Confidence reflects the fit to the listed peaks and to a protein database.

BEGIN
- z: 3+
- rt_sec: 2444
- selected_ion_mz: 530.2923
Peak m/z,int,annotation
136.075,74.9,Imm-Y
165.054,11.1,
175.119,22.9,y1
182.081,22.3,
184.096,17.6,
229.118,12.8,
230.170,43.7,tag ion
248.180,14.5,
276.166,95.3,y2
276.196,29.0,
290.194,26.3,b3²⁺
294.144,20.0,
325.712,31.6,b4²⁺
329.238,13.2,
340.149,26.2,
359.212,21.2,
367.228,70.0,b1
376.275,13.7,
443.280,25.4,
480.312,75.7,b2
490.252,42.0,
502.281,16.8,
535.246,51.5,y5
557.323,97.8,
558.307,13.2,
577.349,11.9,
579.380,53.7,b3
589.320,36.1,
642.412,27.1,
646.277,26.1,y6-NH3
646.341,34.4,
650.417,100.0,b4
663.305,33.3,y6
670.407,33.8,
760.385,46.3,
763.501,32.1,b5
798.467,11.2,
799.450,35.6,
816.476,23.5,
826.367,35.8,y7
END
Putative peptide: (tmt)-HLVALYQGSDTR [99%]
Molecular formula: C67[13C]4H114N19[15N]O21; Calculated mass: 1587.8572 Da; Mass error: -1.3 ppm; Share of listed intensity explained: 54%; Bonds covered: 9 of 11; Protein match: alpha-glucosidase (CD98hc, A0A0B4KGE4); Location: 235-246; Species: Drosophila melanogaster; Order not fixed by the main ion series: G8-D10

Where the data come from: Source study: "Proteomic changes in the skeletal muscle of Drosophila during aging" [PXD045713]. Sample origin: Drosophila melanogaster. Recorded for this sample: run type: fraction series; strain: w1118; material: thorax (skeletal muscle), male; mixed conditions: age 1 week and 8 weeks; fraction: 5. Cleaved with trypsin. The peptide ions were fragmented by HCD; the mass spectrometer was Orbitrap Fusion.